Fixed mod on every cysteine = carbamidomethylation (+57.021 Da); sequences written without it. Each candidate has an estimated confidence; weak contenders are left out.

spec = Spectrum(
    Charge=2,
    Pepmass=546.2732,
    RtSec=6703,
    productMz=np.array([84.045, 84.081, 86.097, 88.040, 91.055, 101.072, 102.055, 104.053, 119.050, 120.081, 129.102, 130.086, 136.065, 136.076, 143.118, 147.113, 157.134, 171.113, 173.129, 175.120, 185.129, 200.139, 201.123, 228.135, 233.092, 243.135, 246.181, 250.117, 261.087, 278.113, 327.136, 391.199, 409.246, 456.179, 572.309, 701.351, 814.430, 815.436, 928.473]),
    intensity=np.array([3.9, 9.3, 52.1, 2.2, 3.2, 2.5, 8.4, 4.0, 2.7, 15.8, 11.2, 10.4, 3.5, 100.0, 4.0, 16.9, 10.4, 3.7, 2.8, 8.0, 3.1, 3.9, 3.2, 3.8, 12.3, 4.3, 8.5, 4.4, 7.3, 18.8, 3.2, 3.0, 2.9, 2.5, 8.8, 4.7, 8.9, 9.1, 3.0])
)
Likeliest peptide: YNLEYYVK (prob. 0.99)
Molecular formula: C53H74N10O15
Monoisotopic mass: 1090.5335 Da
Share of listed intensity explained: 79%
Protein: Pyruvate carboxylase (THAPSDRAFT_269908, B8CE42)
Location: 695-702
Residues whose order the peaks leave open: none
Labelled peaks: Imm-E-H2O = 84.045 | Imm-K-NH3 = 84.081 | Imm-L/I = 86.097 | Imm-E = 102.055 | y1-H2O = 129.102 | y1-NH3 = 130.086 | Imm-Y = 136.076 | y1 = 147.113 | internal NL-CO = 200.139 | internal NL = 228.135 | internal LE = 243.135 | y2 = 246.181 | a2 = 250.117 | b2-NH3 = 261.087 | b2 = 278.113 | internal YY = 327.136 | b3 = 391.199 | y3 = 409.246 | internal EYY = 456.179 | y4 = 572.309 | y5 = 701.351 | y6 = 814.430 | y6 13C = 815.436 | y7 = 928.473

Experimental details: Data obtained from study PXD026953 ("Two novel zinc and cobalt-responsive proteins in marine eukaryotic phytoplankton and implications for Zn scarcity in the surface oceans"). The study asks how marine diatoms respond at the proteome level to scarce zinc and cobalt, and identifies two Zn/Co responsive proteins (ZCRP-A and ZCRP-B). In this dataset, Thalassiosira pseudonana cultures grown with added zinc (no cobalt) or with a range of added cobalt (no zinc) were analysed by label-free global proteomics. The sample: organism: Thalassiosira pseudonana; strain: CCMP1335; material: whole cells; treatment: zinc added (no cobalt); time: log phase; medium: EDTA-buffered trace metal seawater medium. The digestion used trypsin. The instrument used was Q Exactive.